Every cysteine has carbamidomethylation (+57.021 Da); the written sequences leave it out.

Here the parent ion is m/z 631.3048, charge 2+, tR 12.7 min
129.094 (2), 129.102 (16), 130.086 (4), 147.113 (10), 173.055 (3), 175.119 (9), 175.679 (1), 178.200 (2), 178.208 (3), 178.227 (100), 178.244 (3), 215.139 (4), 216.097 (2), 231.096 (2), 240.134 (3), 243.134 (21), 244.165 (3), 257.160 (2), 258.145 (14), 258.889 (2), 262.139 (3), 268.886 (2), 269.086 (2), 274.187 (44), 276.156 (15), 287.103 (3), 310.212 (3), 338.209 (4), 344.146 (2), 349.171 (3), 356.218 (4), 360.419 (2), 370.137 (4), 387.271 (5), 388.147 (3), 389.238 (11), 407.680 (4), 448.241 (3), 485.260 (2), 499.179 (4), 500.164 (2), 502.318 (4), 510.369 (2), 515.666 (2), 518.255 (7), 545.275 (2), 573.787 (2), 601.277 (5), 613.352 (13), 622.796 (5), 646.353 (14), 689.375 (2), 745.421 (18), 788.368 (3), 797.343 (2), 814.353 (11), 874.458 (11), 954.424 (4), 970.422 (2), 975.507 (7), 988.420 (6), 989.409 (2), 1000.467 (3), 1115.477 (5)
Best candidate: DGNTEVKEDVR (0.99)
Monoisotopic mass: 1260.5946 Da; Share of listed intensity explained: 33%; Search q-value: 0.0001
Interpreted peaks:
* 175.119 = y1
* 274.187 = y2
* 518.255 = y4
* 646.353 = y5
* 745.421 = y6
* 874.458 = y7
* 975.507 = y8
* 545.275 = y9^2
* 573.787 = y10^2
* 173.055 = b2
* 287.103 = b3
* 388.147 = b4
* 988.420 = b9
* 257.160 = y2-NH3
* 269.086 = b3-H2O
* 370.137 = b4-H2O
* 499.179 = b5-H2O
* 500.164 = b5-NH3
* 970.422 = b9-H2O
* 622.796 = p-NH3^2
* 344.146 = int. EDV

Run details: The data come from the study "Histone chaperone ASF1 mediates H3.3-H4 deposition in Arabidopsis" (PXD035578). The sample was obtained from Arabidopsis thaliana. Sample conditions: strain: Col-0; method: IP-MS, 140 min gradient, Orbitrap. Digestion enzyme: trypsin. The fragmentation method was HCD.